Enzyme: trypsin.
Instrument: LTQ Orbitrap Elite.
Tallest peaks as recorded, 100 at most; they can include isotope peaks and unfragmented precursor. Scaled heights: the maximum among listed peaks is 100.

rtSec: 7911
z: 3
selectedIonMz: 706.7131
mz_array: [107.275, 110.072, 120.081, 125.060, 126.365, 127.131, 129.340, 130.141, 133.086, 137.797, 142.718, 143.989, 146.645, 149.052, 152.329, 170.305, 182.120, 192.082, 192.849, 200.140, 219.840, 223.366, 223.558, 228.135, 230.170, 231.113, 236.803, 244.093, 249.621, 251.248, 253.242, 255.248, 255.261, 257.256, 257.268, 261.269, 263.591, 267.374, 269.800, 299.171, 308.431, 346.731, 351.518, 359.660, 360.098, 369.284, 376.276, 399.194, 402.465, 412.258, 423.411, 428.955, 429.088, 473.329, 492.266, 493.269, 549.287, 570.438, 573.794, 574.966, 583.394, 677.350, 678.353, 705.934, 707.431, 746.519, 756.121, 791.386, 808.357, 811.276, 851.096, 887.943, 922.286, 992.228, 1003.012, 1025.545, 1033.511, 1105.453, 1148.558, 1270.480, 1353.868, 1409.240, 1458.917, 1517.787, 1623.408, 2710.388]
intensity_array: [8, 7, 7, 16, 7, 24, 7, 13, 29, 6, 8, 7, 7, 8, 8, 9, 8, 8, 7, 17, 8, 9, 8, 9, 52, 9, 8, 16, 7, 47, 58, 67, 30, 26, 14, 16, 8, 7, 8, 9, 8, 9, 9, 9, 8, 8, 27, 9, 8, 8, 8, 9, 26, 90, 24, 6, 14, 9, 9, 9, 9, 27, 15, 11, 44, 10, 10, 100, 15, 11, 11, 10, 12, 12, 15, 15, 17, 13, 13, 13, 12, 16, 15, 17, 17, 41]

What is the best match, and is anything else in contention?
(+229.16)-FDGQNLENLANEAPK(+229.16)
ID confidence: 0.99

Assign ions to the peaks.
791.386,b5
473.329,y2
230.170,tag ion
677.350,b4
376.276,y1
127.131,tag reporter
492.266,b2
1033.511,b7
678.353,b4 M+1
549.287,b3
130.141,tag reporter
299.171,NLA internal
120.081,imm F
493.269,b2 M+1

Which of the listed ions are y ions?
y1 and y2.

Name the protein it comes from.
Spermidine/spermine N1-acetyltransferase family member 2b (A0A3Q2D3M2), residues 158 to 172.